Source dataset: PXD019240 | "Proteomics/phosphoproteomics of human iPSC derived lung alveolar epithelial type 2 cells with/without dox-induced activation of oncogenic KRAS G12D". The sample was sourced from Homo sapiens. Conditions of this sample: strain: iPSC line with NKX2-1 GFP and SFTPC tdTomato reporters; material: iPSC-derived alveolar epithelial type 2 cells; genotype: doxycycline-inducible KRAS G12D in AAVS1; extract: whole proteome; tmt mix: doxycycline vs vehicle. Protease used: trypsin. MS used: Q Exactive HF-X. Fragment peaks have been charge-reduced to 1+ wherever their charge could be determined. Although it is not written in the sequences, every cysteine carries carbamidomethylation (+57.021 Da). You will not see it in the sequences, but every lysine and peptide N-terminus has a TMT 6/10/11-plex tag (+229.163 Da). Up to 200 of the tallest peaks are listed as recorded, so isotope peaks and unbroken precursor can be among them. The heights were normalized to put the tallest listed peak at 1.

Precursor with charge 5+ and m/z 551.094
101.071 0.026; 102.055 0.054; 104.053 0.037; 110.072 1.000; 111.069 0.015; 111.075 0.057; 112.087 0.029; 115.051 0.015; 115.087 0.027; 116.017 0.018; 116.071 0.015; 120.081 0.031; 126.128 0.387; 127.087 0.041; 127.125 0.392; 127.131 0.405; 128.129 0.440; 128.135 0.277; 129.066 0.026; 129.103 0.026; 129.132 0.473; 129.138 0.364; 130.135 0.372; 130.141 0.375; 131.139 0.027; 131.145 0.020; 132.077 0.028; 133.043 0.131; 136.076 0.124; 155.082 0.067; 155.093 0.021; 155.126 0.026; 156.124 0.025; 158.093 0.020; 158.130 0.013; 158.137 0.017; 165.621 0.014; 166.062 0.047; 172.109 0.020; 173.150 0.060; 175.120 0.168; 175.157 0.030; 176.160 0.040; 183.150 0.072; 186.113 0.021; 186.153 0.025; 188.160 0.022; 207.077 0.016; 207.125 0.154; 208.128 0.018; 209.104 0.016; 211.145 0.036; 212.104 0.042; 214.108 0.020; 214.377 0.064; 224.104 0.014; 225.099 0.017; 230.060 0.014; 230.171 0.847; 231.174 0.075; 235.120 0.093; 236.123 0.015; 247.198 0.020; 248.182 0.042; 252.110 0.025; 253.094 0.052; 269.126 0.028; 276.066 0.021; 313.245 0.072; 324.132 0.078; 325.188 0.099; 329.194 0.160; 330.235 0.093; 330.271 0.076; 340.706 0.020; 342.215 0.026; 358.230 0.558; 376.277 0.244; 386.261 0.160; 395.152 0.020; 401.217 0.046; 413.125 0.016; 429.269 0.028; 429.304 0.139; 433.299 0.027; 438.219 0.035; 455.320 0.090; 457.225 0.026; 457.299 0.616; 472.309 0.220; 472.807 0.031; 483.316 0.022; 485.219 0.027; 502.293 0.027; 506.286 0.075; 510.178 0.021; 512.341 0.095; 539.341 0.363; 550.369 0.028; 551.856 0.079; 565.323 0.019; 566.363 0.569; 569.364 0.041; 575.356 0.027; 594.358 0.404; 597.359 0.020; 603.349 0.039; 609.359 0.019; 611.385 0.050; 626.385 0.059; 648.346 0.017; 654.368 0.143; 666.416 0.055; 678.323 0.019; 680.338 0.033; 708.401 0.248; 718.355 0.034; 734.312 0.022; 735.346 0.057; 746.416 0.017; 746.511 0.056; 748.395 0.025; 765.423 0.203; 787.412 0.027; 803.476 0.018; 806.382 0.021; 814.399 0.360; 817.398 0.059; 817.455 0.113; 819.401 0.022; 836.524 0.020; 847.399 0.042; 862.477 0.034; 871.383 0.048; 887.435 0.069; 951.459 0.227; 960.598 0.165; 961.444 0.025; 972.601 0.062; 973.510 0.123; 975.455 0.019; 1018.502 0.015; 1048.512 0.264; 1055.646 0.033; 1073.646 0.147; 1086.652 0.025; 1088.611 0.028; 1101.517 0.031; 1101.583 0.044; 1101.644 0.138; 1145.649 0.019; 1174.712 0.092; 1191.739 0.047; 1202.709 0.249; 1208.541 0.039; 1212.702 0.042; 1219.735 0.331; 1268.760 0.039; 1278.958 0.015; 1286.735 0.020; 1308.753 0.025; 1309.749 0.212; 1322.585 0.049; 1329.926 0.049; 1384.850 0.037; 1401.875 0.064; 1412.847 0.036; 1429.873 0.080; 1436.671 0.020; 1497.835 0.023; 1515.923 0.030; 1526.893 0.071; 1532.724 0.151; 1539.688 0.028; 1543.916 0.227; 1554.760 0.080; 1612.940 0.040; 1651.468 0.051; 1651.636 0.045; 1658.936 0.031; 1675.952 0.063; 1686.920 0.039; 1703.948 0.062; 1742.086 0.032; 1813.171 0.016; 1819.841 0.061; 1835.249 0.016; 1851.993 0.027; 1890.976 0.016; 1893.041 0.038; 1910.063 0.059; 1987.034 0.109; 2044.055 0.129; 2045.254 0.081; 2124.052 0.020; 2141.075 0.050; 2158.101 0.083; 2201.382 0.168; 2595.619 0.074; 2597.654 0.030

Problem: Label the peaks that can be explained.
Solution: 376.277 -> y(1)+; 539.341 -> y(2)+; 654.368 -> y(3)+; 814.399 -> y(4)+; 951.459 -> y(5)+; 1048.512 -> y(6)+; 1208.541 -> y(7)+; 1322.585 -> y(8)+; 1532.724 -> y(10)+; 1987.034 -> y(12)+; 2044.055 -> y(13)+; 2158.101 -> y(14)+; 358.230 -> b(1)+; 457.299 -> b(2)+; 594.358 -> b(3)+; 708.401 -> b(4)+; 765.423 -> b(5)+; 862.477 -> b(6)+; 1219.735 -> b(7)+; 1429.873 -> b(9)+; 1543.916 -> b(10)+; 1703.948 -> b(11)+; 2141.075 -> y(14)-NH3+; 748.395 -> b(5)-NH3+; 1202.709 -> b(7)-NH3+; 1412.847 -> b(9)-NH3+; 1526.893 -> b(10)-NH3+; 1686.920 -> b(11)-NH3+; 330.235 -> a(1)+; 429.304 -> a(2)+; 566.363 -> a(3)+; 1191.739 -> a(7)+; 1401.875 -> a(9)+; 1515.923 -> a(10)+; 1675.952 -> a(11)+; 127.087 -> int(GP-CO); 155.082 -> int(GP); 183.150 -> int(PL-CO); 207.125 -> int(PH-CO); 211.145 -> int(PL); 235.120 -> int(PH); 252.110 -> int(HN); 269.126 -> int(NGP); 276.066 -> int(CD); 325.188 -> int(PLN); 395.152 -> int(CPH); 413.125 -> int(HCD); 455.320 -> int(PK); 485.219 -> int(PLNC); 510.178 -> int(PHCD); 512.341 -> int(GPK); 626.385 -> int(NGPK); 101.071 -> imm Q; 110.072 -> imm H; 133.043 -> imm C(cam); 136.076 -> imm Y; 230.171 -> intact tag; 126.128 -> reporter; 127.125 -> reporter; 127.131 -> reporter; 128.129 -> reporter; 128.135 -> reporter; 129.132 -> reporter; 129.138 -> reporter; 130.135 -> reporter; 130.141 -> reporter; 131.139 -> reporter; 131.145 -> reporter; 111.075 -> imm H isotope; 208.128 -> int(PH-CO) isotope; 231.174 -> intact tag isotope; 236.123 -> int(PH) isotope

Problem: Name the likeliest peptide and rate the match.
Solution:
#1 QVHNGPKPLNCPHCDYK: firm, 99%

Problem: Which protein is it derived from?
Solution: RE1-silencing transcription factor (REST, Q13127), residues 353 to 369.

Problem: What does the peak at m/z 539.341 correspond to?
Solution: m/z 539.341 is identified as y(2)+, representing the last 2 residues (YK), charge 1+.

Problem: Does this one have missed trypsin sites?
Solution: None present.